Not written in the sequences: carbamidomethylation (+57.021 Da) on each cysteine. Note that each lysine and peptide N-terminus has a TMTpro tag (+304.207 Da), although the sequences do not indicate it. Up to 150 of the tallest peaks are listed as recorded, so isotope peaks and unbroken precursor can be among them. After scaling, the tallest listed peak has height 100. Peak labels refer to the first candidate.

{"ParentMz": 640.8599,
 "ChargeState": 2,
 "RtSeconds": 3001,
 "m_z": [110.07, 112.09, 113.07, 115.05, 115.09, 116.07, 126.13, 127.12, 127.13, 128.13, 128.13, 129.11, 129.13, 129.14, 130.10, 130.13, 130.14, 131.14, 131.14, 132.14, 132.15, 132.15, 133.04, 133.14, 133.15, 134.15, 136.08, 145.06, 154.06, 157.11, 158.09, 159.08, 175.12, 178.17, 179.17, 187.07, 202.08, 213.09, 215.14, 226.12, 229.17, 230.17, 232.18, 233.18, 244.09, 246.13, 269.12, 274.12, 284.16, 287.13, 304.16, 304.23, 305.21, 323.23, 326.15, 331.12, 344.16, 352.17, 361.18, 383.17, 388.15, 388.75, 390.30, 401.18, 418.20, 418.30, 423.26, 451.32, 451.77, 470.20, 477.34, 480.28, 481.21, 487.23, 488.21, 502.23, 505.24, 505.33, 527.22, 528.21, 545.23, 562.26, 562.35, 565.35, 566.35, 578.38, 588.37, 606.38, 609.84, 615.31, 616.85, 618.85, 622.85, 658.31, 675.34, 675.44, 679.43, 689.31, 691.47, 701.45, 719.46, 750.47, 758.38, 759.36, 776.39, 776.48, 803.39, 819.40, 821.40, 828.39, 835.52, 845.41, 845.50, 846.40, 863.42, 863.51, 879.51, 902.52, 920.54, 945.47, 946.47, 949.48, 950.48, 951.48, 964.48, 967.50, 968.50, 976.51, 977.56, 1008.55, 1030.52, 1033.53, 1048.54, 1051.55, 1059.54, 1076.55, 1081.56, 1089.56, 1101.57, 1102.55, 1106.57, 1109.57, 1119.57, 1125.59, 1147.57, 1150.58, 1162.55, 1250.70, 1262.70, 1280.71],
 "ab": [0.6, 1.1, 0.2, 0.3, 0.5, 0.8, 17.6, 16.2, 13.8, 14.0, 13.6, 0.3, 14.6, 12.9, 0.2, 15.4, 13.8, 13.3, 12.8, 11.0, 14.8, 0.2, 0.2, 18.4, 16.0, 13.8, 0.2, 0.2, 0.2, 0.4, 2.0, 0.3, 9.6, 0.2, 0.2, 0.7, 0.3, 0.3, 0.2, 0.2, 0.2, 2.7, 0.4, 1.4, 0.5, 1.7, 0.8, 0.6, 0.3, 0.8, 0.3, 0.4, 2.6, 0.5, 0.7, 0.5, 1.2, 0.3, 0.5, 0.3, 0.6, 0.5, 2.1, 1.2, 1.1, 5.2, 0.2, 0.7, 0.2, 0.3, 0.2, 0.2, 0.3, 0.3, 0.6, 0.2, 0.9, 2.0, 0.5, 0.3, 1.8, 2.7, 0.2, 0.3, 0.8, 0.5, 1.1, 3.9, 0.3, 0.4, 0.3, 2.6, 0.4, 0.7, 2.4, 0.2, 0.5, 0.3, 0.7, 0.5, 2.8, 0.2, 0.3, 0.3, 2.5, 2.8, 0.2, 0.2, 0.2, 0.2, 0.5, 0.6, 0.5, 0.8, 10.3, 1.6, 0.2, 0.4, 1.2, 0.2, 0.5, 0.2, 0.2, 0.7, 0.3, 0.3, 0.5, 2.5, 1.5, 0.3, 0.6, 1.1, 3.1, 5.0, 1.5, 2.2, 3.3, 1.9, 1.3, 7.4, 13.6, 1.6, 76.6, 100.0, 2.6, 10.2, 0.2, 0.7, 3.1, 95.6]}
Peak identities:
ion	m/z
y1 +R	175.12
y2 +E	304.16
y3 +G	361.18
y4 +G	418.20
y5 +S	505.24
y6 +G	562.26
y7 +L	675.34
y8 +T	776.39
y9 +S	863.42
b1 +L	418.30
b2 +S	505.33
b3 +T	606.38
b4 +L	719.46
b5 +G	776.48
b6 +S	863.51
b7 +G	920.54
b8 +G	977.56
y1-H2O	157.11
y1-NH3	158.09
y2-NH3	287.13
y3-NH3	344.16
y4-NH3	401.18
y5-H2O	487.23
y5-NH3	488.21
y6-NH3	545.23
y7-NH3	658.31
y8-H2O	758.38
y8-NH3	759.36
y9-H2O	845.41
y9-NH3	846.40
b3-H2O	588.37
b4-H2O	701.45
b6-H2O	845.50
b7-H2O	902.52
a1	390.30
a2	477.34
a3	578.38
a4	691.47
a6	835.52
prec	1280.71
imm. R-NH3	112.09
imm. R	129.11
tag ion	305.21
tag reporter	126.13
tag reporter	127.12
tag reporter	127.13
tag reporter	128.13
tag reporter	128.13
tag reporter	129.13
tag reporter	129.14
tag reporter	130.13
tag reporter	130.14
tag reporter	131.14
tag reporter	131.14
tag reporter	132.14
tag reporter	132.15
tag reporter	132.15
tag reporter	133.14
tag reporter	133.15
tag reporter	134.15
Assignment: LSTLGSGGER
Certainty: 0.90
Precursor mass error: -0.3 ppm | Explained intensity: 60% | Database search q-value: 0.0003 | From protein: Membrane-associated progesterone receptor component 2 (Pgrmc2, Q5XIU9) | Species: Rattus norvegicus | Neutral mass: 1279.705 Da | Order not shown by the fragments: none

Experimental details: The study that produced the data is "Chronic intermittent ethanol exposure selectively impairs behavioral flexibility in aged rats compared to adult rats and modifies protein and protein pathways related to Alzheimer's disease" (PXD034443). Organism of origin: Rattus norvegicus. Sample details: material: hippocampus; time: young adult (8 weeks old at start); tmt mix: ethanol gavage and water gavage rats; fraction: 4. The protease used was trypsin. Which instrument? Q Exactive HF.